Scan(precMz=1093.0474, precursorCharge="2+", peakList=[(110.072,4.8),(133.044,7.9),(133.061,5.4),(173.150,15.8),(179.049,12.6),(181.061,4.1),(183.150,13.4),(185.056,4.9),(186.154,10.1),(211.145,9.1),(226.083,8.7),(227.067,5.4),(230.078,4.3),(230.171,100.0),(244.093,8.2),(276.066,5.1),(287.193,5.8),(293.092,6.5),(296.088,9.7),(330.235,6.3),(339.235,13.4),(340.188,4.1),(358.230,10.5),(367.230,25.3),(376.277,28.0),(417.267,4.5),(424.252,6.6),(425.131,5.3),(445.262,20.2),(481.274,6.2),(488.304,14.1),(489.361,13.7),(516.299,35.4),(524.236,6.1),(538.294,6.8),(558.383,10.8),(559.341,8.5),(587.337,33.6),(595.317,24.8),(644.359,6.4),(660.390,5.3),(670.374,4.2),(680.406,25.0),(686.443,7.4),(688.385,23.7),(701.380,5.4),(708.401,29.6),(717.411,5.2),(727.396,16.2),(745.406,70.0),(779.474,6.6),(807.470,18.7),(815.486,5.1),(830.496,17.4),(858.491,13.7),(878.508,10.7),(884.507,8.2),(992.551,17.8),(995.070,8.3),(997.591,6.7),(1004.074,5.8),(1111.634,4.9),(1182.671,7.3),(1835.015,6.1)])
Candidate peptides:
#1 (tmt)-HGGGGIVANLS(ph)EQS(ph)LK(tmt) | firm
Mods: a TMT 6/10/11-plex tag on the N-terminus, phosphorylation on S11, phosphorylation on S14 and a TMT 6/10/11-plex tag on K16
Chemical formula: C82[13C]8H153N23[15N]2O33P2
Calculated monoisotopic mass: 2184.0747 Da
Share of listed intensity explained: 42%
Protein: Protein phosphatase 1 regulatory subunit 7 (Ppp1r7, Q3UM45)
Residues: 35-50
Organism: Mus musculus
Observed mass: 2184.080 Da
Fragment annotation:
376.277 → y1
489.361 → y2
367.230 → b1
424.252 → b2
481.274 → b3
538.294 → b4
595.317 → b5
708.401 → b6
807.470 → b7
878.508 → b8
992.551 → b9
558.383 → y3-H3PO4
686.443 → y4-H3PO4
815.486 → y5-H3PO4
339.235 → a1
680.406 → a6
779.474 → a7
110.072 → imm H
230.171 → cleaved tag

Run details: The sample was obtained from Mus musculus. The sample: strain: C57BL/6J; material: pancreatic islets.